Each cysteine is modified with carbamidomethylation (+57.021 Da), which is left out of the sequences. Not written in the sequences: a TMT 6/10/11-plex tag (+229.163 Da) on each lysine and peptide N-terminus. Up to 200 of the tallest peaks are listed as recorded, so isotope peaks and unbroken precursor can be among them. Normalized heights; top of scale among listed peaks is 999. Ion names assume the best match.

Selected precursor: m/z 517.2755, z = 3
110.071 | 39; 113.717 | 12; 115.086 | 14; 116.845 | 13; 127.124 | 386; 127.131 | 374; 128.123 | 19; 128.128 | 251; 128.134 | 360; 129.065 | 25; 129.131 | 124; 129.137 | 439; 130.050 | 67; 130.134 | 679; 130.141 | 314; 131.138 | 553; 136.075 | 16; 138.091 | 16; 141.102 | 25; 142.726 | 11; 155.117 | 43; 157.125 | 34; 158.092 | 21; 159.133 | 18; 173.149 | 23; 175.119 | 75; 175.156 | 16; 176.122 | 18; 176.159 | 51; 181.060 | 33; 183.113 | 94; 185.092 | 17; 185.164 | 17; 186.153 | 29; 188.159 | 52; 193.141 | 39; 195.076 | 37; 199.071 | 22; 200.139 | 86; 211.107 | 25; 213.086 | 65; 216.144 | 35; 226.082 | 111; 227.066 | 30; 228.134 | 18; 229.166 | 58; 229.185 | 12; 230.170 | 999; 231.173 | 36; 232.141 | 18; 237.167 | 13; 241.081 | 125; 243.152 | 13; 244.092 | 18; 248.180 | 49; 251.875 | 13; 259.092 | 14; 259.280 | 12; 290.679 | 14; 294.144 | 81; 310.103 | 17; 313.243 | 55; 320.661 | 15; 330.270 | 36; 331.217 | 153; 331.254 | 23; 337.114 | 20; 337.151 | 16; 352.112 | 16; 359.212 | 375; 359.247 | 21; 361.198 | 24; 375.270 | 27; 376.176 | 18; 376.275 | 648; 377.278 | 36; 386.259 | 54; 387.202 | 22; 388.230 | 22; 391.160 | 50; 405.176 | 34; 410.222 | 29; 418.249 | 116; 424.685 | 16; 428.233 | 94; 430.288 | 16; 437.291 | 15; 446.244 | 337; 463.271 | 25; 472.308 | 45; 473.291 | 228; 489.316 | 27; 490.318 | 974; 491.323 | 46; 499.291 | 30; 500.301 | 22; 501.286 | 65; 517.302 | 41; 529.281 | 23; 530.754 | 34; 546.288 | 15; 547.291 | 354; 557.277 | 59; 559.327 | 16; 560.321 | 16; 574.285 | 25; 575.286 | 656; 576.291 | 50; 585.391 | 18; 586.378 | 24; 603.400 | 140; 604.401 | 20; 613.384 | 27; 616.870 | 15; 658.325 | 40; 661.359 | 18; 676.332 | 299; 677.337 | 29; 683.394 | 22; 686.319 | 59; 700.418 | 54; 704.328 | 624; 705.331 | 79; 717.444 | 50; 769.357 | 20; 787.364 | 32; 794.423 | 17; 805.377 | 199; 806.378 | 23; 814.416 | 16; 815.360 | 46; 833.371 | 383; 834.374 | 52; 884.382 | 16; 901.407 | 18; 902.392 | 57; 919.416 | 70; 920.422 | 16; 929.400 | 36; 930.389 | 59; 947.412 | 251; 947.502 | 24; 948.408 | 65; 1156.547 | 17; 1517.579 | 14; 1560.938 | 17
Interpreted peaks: y1 +K 376.275, y2 +N 490.318, y3 +L 603.400, y4 +N 717.444, b1 +E 359.212, b2 +S 446.244, b3 +E 575.286, b4 +E 704.328, b5 +E 833.371, b6 +N 947.412, y1-17 359.247, y2-18 472.308, y2-17 473.291, y3-18 585.391, y3-17 586.378, y4-17 700.418, b2-18 428.233, b3-18 557.277, b4-18 686.319, b5-18 815.360, b6-18 929.400, b6-17 930.389, a1 331.217, a2 418.249, a3 547.291, a4 676.332, a5 805.377, a6 919.416, int(NL-28) 200.139, int(EN-18) 226.082, int(NL) 228.134, int(EE-18) 241.081, int(EN) 244.092, int(EE) 259.092, whole tag 230.170, tag reporter 127.124, tag reporter 127.131, tag reporter 128.123, tag reporter 128.128, tag reporter 128.134, tag reporter 129.131, tag reporter 129.137, tag reporter 130.134, tag reporter 130.141, tag reporter 131.138, whole tag+i 231.173, y1+i 377.278, y2+i 491.323, b3+i 576.291, y3+i 604.401, a4+i 677.337, b4+i 705.331, a5+i 806.378, b5+i 834.374, a6+i 920.422, b6+i 948.408
Interpretation: ESEEENLNK 0.99
Theoretical neutral mass: 1548.8037 Da | Backbone bonds with an ion: 8 of 8 | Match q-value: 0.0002 | Protein: Double-stranded RNA-binding protein Staufen homolog 1 (STAU1, O95793) | Taxon: Homo sapiens | Neutral mass: 1548.805 Da

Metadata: Sample species: Homo sapiens. Experimental condition: strain: MIA PaCa-2; material: cells. Cleavage enzyme: trypsin. Tandem mass spectra were obtained on Q Exactive.